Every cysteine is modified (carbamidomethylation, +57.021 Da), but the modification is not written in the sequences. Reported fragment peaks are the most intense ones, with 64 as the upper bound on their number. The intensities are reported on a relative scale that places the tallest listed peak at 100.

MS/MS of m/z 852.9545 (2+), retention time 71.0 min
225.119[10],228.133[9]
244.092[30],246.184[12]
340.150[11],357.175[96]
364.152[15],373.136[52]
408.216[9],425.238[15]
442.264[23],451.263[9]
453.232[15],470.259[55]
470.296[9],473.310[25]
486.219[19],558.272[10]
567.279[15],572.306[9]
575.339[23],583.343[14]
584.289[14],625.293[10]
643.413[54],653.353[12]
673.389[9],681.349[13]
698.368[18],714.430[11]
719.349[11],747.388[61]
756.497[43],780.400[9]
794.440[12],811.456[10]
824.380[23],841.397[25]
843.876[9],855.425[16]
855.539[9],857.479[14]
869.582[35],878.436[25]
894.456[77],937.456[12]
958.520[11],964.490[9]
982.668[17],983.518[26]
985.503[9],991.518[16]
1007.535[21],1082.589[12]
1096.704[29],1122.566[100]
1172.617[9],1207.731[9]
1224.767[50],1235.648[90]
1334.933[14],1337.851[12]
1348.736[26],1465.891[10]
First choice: LNEILDLFGDSLEVK 99%
Modifications: none
Molecular formula: C77H125N17O26
Precursor mass error: -2.2 ppm
Intensity explained: 49%
Bonds covered: 9 of 14
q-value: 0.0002
Precursor neutral mass: 1703.894 Da
Peak annotations:
225.119[10] ?,228.133[9] b2
244.092[30] internal NE,246.184[12] y2
340.150[11] b3-NH3,357.175[96] b3
364.152[15] ?,373.136[52] ?
408.216[9] ?,425.238[15] ?
442.264[23] a4,451.263[9] ?
453.232[15] b4-NH3,470.259[55] b4
470.296[9] y4-H2O,473.310[25] ?
486.219[19] ?,558.272[10] ?
567.279[15] ?,572.306[9] ?
575.339[23] y5,583.343[14] b5
584.289[14] ?,625.293[10] ?
643.413[54] ?,653.353[12] ?
673.389[9] ?,681.349[13] b6-NH3
698.368[18] b6,714.430[11] ?
719.349[11] ?,747.388[61] y7
756.497[43] ?,780.400[9] ?
794.440[12] ?,811.456[10] b7
824.380[23] ?,841.397[25] ?
843.876[9] ?,855.425[16] ?
855.539[9] ?,857.479[14] ?
869.582[35] ?,878.436[25] ?
894.456[77] y8,937.456[12] ?
958.520[11] b8,964.490[9] ?
982.668[17] ?,983.518[26] ?
985.503[9] ?,991.518[16] ?
1007.535[21] y9,1082.589[12] ?
1096.704[29] ?,1122.566[100] y10
1172.617[9] ?,1207.731[9] ?
1224.767[50] ?,1235.648[90] y11
1334.933[14] ?,1337.851[12] ?
1348.736[26] y12,1465.891[10] ?

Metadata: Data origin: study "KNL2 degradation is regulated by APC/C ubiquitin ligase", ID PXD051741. The sample was prepared from Arabidopsis thaliana. Conditions of this sample: extract: IgG bead affinity purification, in-gel tryptic digest. The peptides result from digestion with trypsin. Data acquired on maXis.